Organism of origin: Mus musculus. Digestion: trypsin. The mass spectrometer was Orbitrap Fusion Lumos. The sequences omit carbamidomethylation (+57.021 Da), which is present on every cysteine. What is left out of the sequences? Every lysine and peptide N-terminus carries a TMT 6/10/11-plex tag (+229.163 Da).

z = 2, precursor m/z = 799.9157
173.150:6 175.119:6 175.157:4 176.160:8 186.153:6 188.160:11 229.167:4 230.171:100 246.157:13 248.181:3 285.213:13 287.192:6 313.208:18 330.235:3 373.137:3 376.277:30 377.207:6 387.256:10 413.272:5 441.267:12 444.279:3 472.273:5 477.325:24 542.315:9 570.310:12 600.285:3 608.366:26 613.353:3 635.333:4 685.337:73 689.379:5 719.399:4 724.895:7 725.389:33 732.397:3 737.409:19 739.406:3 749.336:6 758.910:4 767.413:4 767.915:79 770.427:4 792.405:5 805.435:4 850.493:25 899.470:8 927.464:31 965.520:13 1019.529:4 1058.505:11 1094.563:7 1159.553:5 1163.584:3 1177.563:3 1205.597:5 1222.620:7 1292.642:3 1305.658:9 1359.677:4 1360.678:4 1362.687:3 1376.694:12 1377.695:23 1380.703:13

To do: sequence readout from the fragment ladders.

Precursor m/z 799.9157 at 2+ works out to 1597.817 Da neutral mass.

Starting from water plus a proton (19.018), the y series reads from the C-terminus:
y1 376.277: +357.259 = K(+229.16)
y2 477.325: +101.048 = T
y3 608.366: +131.041 = M
y4 737.409: +129.043 = E
y5 850.493: +113.084 = L/I
y6 965.520: +115.027 = D
y7 1094.563: +129.043 = E
y8 1222.620: +128.057 = Q
From the final y ion to the full peptide (MH+): 376.20 = M(+15.99) with the terminal +229.16

The b ions, taken from the N-terminus, build up from a proton (1.007):
b1 377.207: +376.200 = M(+15.99) with the terminal +229.16
b? 749.336: +372.129 = a gap of unknown composition

Calculated mass 1597.810 Da; matched peptide M[Oxidation]QEDIEMTK. Caveat: nothing in these steps tells L from I.

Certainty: 0.99
Peak annotations: 376.28: y1 | 477.33: y2 | 608.37: y3 | 737.41: y4 | 850.49: y5 | 965.52: y6 | 1094.56: y7 | 1222.62: y8 | 377.21: b1 | 749.34: b4 | 719.40: y4-H2O | 1205.60: y8-NH3 | 441.27: b2-CH4SO | 570.31: b3-CH4SO | 685.34: b4-CH4SO | 927.46: b6-CH4SO | 1058.51: b7-CH4SO | 1159.55: b8-CH4SO | 767.92: precursor-CH4SO^2 | 373.14: internal QED | 230.17: whole tag